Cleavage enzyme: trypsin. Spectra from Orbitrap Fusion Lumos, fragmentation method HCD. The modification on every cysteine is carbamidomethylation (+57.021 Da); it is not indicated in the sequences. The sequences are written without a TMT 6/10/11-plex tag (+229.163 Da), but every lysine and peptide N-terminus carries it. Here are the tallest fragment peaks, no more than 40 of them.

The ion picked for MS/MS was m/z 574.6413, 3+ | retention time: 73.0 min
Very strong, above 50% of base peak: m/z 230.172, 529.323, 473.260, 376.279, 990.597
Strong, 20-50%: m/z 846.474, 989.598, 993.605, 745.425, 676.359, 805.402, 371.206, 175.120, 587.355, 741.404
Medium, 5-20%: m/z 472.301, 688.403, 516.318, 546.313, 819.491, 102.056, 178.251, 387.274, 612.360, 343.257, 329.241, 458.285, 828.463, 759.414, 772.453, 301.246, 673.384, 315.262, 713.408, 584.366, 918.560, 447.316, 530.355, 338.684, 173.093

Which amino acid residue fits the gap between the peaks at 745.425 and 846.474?
gap=101.049; residue=threonine (T); residue mass=101.048

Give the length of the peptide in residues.
14 amino acid residues.

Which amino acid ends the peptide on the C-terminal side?
R, arginine.

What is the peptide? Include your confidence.
* IEGM[Oxidation]EATGTAQ[Deamidated]IVR	firm, 99%

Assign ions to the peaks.
m/z 102.056: imm. E
m/z 175.120: y1
m/z 230.172: tag ion
m/z 315.262: a1
m/z 343.257: b1
m/z 387.274: y3
m/z 472.301: b2
m/z 516.318: y4
m/z 529.323: b3
m/z 587.355: y5
m/z 612.360: b4-64
m/z 676.359: b4
m/z 688.403: y6
m/z 741.404: b5-64
m/z 745.425: y7
m/z 805.402: b5
m/z 828.463: y8-18
m/z 846.474: y8

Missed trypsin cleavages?
None present.

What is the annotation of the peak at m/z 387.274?
At m/z 387.274 the ion is y3, which denotes the last 3 residues (IVR), charge 1+.

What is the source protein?
Elongation factor G (fusA, B8G1W3), residues 629 to 642.

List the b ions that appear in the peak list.
b1, b2, b3, b4 and b5.